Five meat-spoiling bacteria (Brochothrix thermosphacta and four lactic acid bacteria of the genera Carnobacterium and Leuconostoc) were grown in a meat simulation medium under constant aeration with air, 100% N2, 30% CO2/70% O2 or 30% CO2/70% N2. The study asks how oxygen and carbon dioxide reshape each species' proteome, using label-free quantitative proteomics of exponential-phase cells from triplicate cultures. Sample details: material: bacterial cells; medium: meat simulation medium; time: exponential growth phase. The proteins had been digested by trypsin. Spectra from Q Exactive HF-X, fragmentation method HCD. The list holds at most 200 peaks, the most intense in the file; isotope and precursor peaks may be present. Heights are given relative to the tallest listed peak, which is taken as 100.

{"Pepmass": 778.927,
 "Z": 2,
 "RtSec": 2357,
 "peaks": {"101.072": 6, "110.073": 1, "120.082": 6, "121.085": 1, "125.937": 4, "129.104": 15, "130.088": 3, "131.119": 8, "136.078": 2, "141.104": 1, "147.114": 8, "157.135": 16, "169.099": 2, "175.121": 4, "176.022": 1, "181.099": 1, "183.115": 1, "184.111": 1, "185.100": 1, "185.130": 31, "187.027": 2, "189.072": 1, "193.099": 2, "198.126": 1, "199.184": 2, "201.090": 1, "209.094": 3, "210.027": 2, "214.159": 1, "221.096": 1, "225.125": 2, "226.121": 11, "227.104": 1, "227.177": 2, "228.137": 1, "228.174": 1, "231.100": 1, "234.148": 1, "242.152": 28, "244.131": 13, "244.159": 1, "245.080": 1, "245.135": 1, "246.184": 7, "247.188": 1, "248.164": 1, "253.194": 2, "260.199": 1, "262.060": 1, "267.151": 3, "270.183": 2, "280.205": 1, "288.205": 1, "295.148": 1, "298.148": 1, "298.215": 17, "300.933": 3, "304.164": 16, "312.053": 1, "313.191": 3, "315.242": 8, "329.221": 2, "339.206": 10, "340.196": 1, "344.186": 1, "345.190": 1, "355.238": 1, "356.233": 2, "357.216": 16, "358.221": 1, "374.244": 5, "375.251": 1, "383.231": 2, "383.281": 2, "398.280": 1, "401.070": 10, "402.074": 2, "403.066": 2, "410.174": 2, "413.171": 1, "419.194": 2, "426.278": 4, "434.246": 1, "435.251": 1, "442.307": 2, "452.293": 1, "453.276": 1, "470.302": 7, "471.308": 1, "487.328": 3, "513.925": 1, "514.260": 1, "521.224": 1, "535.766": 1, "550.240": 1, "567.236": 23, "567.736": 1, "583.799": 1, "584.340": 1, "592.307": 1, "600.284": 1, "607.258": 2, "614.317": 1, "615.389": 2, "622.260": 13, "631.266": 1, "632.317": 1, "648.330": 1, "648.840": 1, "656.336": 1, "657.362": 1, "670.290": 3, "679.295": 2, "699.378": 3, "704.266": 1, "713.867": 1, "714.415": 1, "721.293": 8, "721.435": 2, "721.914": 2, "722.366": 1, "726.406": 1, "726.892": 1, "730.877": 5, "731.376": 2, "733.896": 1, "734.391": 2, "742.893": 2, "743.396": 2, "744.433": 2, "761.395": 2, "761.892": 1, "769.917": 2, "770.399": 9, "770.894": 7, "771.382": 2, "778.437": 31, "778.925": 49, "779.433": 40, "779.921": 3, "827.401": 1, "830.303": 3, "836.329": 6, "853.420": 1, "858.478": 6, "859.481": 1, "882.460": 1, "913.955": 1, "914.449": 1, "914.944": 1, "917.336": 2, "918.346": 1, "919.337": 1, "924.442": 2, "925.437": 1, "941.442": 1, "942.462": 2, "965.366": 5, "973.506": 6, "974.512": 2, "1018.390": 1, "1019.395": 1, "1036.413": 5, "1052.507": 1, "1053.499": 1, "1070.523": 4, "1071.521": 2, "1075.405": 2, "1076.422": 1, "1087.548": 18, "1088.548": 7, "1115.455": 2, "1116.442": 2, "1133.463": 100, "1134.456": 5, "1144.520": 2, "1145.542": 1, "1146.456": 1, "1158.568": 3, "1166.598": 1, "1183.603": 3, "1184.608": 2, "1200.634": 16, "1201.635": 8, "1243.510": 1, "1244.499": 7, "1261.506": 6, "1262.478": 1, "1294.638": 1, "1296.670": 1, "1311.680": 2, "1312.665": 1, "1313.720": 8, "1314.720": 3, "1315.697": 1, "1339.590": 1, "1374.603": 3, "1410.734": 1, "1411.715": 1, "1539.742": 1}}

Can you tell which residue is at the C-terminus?
K = lysine.

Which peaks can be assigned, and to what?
[(147.114, "y1+ +K"), (246.184, "y2+ +V"), (374.244, "y3+ +Q"), (487.328, "y4+ +L"), (615.389, "y5+ +Q"), (744.433, "y6+ +E"), (858.478, "y7+ +N"), (973.506, "y8+ +D"), (1087.548, "y9+ +N"), (1200.634, "y10+ +L"), (1313.720, "y11+ +L"), (657.362, "y11++"), (244.131, "b2+ +DK"), (357.216, "b3+ +L"), (470.302, "b4+ +L"), (584.340, "b5+ +N"), (699.378, "b6+ +D"), (942.462, "b8+ +NE"), (1070.523, "b9+ +Q"), (535.766, "b9++"), (1183.603, "b10+ +L"), (592.307, "b10++"), (656.336, "b11++ +Q"), (1410.734, "b12+ +V"), (129.104, "y1-H2O+"), (130.088, "y1-NH3+"), (228.174, "y2-H2O+"), (356.233, "y3-H2O+"), (226.121, "b2-H2O+"), (227.104, "b2-NH3+"), (339.206, "b3-H2O+"), (452.293, "b4-H2O+"), (453.276, "b4-NH3+"), (1052.507, "b9-H2O+"), (1053.499, "b9-NH3+"), (583.799, "b10-NH3++"), (1294.638, "b11-NH3+"), (329.221, "a3+"), (442.307, "a4+"), (769.917, "precursor-H2O++"), (778.925, "precursor++"), (101.072, "immonium Q"), (245.135, "b2+ 13C"), (247.188, "y2+ 13C"), (358.221, "b3+ 13C"), (375.251, "y3+ 13C"), (471.308, "b4+ 13C"), (779.433, "precursor++ 13C"), (859.481, "y7+ 13C"), (974.512, "y8+ 13C"), (1071.521, "b9+ 13C"), (1088.548, "y9+ 13C"), (1184.608, "b10+ 13C"), (1201.635, "y10+ 13C"), (1314.720, "y11+ 13C")]

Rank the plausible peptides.
DKLLNDNEQLQVK (confidence 0.99)